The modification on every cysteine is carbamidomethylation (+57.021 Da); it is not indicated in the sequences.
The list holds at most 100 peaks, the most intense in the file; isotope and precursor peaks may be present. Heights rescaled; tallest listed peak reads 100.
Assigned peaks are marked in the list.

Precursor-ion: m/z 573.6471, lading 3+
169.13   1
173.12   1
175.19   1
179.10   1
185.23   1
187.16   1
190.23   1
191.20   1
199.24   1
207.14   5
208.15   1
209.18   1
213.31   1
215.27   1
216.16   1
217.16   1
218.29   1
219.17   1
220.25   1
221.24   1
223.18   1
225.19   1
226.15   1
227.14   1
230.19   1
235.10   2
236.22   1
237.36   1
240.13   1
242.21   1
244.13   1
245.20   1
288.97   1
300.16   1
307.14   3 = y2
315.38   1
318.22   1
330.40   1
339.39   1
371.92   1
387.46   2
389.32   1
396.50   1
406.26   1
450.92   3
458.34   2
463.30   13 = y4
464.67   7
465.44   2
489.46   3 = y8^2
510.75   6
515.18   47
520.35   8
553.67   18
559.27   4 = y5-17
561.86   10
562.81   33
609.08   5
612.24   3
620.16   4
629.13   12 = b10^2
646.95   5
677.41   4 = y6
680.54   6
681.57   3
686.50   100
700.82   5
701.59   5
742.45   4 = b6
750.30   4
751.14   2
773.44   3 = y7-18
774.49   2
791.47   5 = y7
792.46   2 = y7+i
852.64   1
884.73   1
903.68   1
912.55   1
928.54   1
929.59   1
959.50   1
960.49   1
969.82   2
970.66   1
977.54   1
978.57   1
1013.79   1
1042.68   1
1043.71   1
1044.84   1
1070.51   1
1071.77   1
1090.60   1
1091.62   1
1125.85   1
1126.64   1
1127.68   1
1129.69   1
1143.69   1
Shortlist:
1. DKTIK[Carbamyl]LWNTLGVCK: 0.70
2. [Carbamyl]-DKTIKLWNTLGVCK: 0.15
Taxon: Homo sapiens | Neutral mass: 1717.919 Da

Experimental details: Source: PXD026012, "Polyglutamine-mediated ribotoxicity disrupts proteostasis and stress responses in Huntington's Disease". Species in the dataset: Homo sapiens and Mus musculus. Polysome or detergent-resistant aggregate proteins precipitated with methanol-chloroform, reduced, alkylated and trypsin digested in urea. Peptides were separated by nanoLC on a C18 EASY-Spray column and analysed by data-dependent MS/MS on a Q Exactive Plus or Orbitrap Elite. Sample conditions: method: CID, ion trap MS/MS peak list (MaxQuant). enzyme=trypsin. Fragment tolerance: 0.5 m/z.